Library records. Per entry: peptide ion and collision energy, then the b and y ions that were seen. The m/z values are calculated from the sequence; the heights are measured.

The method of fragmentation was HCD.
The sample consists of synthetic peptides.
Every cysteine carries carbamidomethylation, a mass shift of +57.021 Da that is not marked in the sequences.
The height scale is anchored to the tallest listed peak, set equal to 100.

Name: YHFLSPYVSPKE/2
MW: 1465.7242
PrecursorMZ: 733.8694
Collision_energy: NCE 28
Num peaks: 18
148.060 11 y1
276.155 8 y2
301.130 100 b2
373.208 30 y3
448.198 44 b3
460.240 25 y4
559.309 5 y5
561.282 12 b4
648.314 12 b5
652.338 29 y11^2
745.367 8 b6
819.425 23 y7
906.457 24 y8
908.430 5 b7
1007.499 9 b8
1019.541 31 y9
1094.531 9 b9
1166.609 67 y10

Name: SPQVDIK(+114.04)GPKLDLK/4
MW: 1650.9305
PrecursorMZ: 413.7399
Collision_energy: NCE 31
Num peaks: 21
147.113 36 y1
185.092 15 b2
244.658 1 y4^2
260.197 100 y2
313.151 10 b3
357.231 12 y6^2
375.224 6 y3
385.742 24 y7^2
412.219 12 b4
488.308 8 y4
506.811 19 y8^2
522.307 6 y13^3
527.246 25 b5
563.353 7 y9^2
616.403 3 y5
620.867 8 y10^2
640.330 6 b6
670.401 4 y11^2
713.456 7 y6
753.420 12 b13^2
770.477 17 y7

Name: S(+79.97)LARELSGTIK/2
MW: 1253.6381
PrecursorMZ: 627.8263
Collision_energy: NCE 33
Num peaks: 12
147.113 100 y1
260.197 36 y2
418.266 6 y4
452.267 6 y8^2
487.785 13 y9^2
505.298 8 y5
544.327 37 y10^2
618.382 5 y6
747.425 6 y7
894.408 6 b8
995.456 13 b9
1108.540 5 b10

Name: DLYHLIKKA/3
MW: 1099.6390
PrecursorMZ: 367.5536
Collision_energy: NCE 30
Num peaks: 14
218.150 42 y2
229.118 10 b2
286.710 3 y5^2
346.245 32 y3
355.240 100 y6^2
436.771 96 y7^2
442.255 3 b7^2
459.329 18 y4
493.313 9 y8^2
506.303 1 b8^2
529.241 3 b4
572.413 42 y5
642.325 2 b5
709.472 7 y6

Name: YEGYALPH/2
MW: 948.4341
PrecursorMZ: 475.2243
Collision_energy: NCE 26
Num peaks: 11
156.077 12 y1
253.130 100 y2
293.113 57 b2
350.135 13 b3
366.214 9 y3
437.251 17 y4
513.198 1 b4
584.235 1 b5
600.314 7 y5
657.336 97 y6
786.378 21 y7

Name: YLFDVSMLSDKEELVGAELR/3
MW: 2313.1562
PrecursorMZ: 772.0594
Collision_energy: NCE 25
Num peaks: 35
175.119 2 y1
277.155 31 b2
288.203 3 y2
322.690 2 y6^2
379.232 1 y7^2
417.246 2 y3
424.223 4 b3
488.283 4 y4
539.250 6 b4
545.304 31 y5
572.322 2 y10^2
629.836 2 y11^2
638.318 5 b5
644.373 15 y6
673.352 7 y12^2
725.350 1 b6
729.894 7 y13^2
757.457 7 y7
779.361 6 b13^2
795.414 8 y14^2
835.903 4 b14^2
838.930 30 y15^2
856.391 2 b7
885.437 2 b15^2
886.499 3 y8
888.464 11 y16^2
945.977 23 y17^2
949.466 1 b17^2
969.475 2 b8
1015.542 2 y9
1019.512 100 y18^2
1076.054 6 y19^2
1143.637 1 y10
1557.714 3 b13
1670.798 2 b14